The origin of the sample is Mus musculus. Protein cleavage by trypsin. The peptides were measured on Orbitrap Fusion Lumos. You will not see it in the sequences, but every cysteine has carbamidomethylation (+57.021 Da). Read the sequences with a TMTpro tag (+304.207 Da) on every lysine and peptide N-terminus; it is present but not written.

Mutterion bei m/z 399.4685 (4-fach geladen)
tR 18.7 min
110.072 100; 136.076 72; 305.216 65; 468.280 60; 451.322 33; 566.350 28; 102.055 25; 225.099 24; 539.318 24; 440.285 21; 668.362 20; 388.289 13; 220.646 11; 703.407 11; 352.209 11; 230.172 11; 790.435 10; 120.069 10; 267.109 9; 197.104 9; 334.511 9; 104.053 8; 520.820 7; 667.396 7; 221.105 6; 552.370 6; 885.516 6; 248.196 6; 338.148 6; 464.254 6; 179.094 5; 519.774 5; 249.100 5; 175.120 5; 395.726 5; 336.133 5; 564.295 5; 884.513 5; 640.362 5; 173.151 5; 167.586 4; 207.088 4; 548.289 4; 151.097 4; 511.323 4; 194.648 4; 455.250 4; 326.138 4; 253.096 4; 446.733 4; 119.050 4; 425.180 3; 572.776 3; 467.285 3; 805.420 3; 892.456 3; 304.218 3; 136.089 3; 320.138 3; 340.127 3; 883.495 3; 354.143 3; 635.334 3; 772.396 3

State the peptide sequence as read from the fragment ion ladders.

Precursor m/z 399.4685 at 4+ works out to 1593.845 Da neutral mass.

y ladder, starting at 19.018 for water plus a proton, read from the C-terminus:
y1 451.322: +432.304 = K(+304.21)
y2 566.350: +115.028 = D
y3 703.407: +137.057 = H
y4 790.435: +87.028 = S
MH+ minus the last y ion: 804.42 = an open gap

b series | from N-terminus | start H+ (1.007):
b1 468.280: +467.273 = Y with the terminal +304.21
b2 539.318: +71.038 = A
b3 668.362: +129.044 = E
b4 805.420: +137.058 = H
b5 892.456: +87.036 = S
Delta (MH+ - H2O - last b): 684.39 = an open gap

We match the spectrum to YAEHSHDK, calculated mass 1593.840 Da.

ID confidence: secure, 99%
Fragment ions:
102.06: immonium E
110.07: immonium H
136.08: immonium Y
197.10: int(HS-CO)
207.09: int(HS-H2O)
225.10: int(HS)
249.10: int(EH-H2O)
253.10: int(HD)
267.11: int(EH)
305.22: tag ion
320.14: int(AEH-H2O)
336.13: int(EHS-H2O)
338.15: int(AEH)
340.13: int(SHD)
352.21: y3++
354.14: int(EHS)
395.73: y4++
425.18: int(AEHS)
440.29: a1
446.73: b5++
451.32: y1
455.25: y5-H2O++
464.25: y5++
468.28: b1
511.32: a2
519.77: y6-H2O++
539.32: b2
564.30: y7++
566.35: y2
572.78: b7++
640.36: a3
668.36: b3
703.41: y3
790.44: y4
805.42: b4
892.46: b5